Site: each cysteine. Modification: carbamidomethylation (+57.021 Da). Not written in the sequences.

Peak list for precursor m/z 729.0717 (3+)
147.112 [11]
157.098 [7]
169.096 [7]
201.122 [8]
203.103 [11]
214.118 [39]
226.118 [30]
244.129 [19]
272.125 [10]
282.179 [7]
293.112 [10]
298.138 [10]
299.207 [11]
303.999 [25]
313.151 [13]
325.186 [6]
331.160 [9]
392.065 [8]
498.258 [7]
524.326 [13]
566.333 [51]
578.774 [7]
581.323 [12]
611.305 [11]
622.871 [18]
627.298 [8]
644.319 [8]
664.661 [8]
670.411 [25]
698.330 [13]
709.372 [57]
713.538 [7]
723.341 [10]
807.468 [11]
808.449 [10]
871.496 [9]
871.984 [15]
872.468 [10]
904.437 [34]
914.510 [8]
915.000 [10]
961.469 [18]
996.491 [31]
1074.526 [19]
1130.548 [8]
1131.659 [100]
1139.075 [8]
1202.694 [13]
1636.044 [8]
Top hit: GSVISPAELEAPILVPHTAQR (confidence 0.90)
Precursor mass error: +1.4 ppm; Explained intensity: 40%; Bonds covered: 6 of 20; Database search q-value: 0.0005; Protein match: Vacuolar protein sorting-associated protein 52 homolog (VPS52, E1BDC9); Precursor neutral mass: 2184.193 Da; Order not fixed by the main ion series: G1-V3, S5-E10, P12-L14, P16-R21
Fragment assignments: 226.118 b3-H2O | 244.129 b3 | 282.179 internal API | 298.138 internal PAE | 566.333 y10++ | 611.305 internal PAELEA | 709.372 y6 | 808.449 y7 | 915.000 y17++ | 1131.659 y10 | 1202.694 y11

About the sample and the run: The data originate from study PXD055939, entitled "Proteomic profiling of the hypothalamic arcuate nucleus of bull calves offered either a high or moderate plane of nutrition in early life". Sample origin: Bos taurus. Experimental condition: material: hypothalamic arcuate nucleus. The peptides come from proteins digested with trypsin. Measured on Q Exactive HF (HCD).